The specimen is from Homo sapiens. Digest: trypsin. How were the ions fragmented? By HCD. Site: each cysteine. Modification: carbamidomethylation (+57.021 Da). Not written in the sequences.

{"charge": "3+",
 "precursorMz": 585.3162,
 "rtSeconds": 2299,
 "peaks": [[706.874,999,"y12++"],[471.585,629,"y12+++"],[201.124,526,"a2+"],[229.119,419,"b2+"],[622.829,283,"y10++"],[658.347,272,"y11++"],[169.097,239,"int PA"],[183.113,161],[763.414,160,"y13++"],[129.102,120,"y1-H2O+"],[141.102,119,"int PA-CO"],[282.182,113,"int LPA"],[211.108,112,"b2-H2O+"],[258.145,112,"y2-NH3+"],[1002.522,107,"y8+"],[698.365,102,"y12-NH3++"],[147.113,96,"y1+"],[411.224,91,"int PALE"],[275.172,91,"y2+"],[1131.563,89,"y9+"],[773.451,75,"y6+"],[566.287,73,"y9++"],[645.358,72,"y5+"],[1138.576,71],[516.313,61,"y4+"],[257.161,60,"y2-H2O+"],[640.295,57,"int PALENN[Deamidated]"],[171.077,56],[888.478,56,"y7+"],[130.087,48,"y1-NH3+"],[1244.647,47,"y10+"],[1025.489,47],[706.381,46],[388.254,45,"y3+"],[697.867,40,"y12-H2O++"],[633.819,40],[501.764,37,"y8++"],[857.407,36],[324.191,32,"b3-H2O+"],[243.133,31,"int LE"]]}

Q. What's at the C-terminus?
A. Lysine, K.

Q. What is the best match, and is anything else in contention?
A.
- EVLPALENN[Deamidated]KEQIQK, probable, 95%